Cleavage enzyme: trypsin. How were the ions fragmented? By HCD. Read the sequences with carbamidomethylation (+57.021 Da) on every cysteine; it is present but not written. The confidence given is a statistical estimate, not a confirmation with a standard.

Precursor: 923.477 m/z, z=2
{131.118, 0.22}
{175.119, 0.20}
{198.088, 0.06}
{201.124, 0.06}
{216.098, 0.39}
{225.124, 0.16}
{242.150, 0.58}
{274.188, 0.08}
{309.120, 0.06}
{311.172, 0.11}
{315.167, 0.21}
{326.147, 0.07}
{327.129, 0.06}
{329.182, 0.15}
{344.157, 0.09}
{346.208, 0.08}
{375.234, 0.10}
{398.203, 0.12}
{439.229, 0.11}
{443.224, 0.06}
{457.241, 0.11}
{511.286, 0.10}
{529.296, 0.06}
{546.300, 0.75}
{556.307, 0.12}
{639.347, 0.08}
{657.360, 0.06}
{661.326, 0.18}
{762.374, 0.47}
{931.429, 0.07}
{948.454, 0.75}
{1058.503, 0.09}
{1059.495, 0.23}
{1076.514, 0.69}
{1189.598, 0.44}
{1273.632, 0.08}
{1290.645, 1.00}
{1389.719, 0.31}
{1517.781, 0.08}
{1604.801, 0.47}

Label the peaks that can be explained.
[(175.119, "y1 +R"), (274.188, "y2 +V"), (375.234, "y3 +T"), (546.300, "y5 +GN"), (661.326, "y6 +D"), (762.374, "y7 +T"), (948.454, "y8 +W"), (1076.514, "y9 +Q"), (1189.598, "y10 +L"), (1290.645, "y11 +T"), (1389.719, "y12 +V"), (1517.781, "y13 +Q"), (1604.801, "y14 +S"), (242.150, "b2 +LQ"), (329.182, "b3 +S"), (457.241, "b4 +Q"), (556.307, "b5 +V"), (657.360, "b6 +T"), (931.429, "y8-NH3"), (1058.503, "y9-H2O"), (1059.495, "y9-NH3"), (225.124, "b2-NH3"), (311.172, "b3-H2O"), (439.229, "b4-H2O"), (639.347, "b6-H2O"), (198.088, "QS-H2O internal"), (201.124, "VT internal"), (216.098, "QS internal"), (315.167, "SQV internal"), (326.147, "QSQ-H2O internal"), (344.157, "QSQ internal"), (443.224, "QSQV internal")]

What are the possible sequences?
- LQSQVTLQWTDGNTVR, probability 0.99

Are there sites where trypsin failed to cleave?
Zero.

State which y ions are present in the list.
y1, y2, y3, y5, y6, y7, y8, y9, y10, y11, y12, y13 and y14.